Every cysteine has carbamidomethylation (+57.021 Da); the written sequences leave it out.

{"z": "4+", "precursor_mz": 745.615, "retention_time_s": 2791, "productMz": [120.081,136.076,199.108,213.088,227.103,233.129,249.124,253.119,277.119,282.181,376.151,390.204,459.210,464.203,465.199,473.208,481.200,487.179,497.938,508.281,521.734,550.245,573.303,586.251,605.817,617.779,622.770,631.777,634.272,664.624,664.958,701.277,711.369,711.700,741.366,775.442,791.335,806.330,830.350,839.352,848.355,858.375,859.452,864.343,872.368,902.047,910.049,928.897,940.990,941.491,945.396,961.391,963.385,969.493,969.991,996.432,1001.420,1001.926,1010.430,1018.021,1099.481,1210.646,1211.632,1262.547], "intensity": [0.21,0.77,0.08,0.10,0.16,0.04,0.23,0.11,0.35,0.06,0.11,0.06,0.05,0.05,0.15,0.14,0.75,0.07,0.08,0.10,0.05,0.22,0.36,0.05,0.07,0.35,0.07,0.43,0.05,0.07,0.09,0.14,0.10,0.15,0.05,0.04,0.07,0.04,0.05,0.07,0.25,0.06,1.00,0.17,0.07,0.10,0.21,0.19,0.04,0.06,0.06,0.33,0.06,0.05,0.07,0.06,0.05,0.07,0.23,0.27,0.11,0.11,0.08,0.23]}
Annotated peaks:
775.44 → y7
605.82 → y12²⁺
497.94 → y15³⁺ +PLA
859.45 → y17²⁺ +PE
573.30 → y17³⁺
940.99 → y18²⁺ +Y
969.49 → y19²⁺ +G
1018.02 → y20²⁺ +P
711.37 → y21³⁺ +P
791.34 → b7
848.36 → b8 +G
473.21 → b9²⁺ +P
521.73 → b10²⁺ +P
1099.48 → b11 +G
550.25 → b11²⁺
1262.55 → b12 +Y
631.78 → b12²⁺
830.35 → b8-H2O
464.20 → b9-H2O²⁺
622.77 → b12-H2O²⁺
199.11 → int. PE-CO
227.10 → int. PE
282.18 → int. PLA
508.28 → int. PEPLA
120.08 → Imm-F
136.08 → Imm-Y
711.70 → y21³⁺ iso1
941.49 → y18²⁺ iso1
969.99 → y19²⁺ iso1
Likeliest peptide: FGGREDEGPPGYPEPLAPGHGSPFPSLSK (fairly high)
Mods: none; Calculated mass: 2978.4199 Da; Intensity explained: 53%; Backbone bonds with an ion: 9 of 28; Observed mass: 2978.431 Da; Order taken from the database: F1-E7, P13-E14, P15-A17, P18-S22, P23-K29

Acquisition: Sample from Homo sapiens. Tandem mass spectra were obtained by HCD.